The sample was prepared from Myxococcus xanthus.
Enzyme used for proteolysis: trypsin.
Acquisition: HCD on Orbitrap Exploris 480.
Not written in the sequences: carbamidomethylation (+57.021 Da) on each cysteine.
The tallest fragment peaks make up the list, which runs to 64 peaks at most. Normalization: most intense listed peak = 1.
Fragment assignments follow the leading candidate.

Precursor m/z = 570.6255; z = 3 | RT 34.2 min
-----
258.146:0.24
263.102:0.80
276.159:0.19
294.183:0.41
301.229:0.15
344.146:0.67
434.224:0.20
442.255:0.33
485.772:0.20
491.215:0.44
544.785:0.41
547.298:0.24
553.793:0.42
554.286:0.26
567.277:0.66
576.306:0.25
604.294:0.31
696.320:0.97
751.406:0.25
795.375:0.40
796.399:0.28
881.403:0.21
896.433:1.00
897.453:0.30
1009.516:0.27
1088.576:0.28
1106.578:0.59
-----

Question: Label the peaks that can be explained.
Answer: 258.146 y2-H2O, 263.102 internal-DF, 276.159 y2, 344.146 b3, 491.215 b4, 544.785 y9-H2O++, 553.793 y9++, 567.277 y4, 576.306 a5, 604.294 b5, 696.320 y5, 795.375 y6, 896.433 y7, 1009.516 y8, 1088.576 y9-H2O, 1106.578 y9

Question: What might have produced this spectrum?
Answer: DIDFLPLTVEYQEK
Posterior probability: 0.99
Alternative assignments: none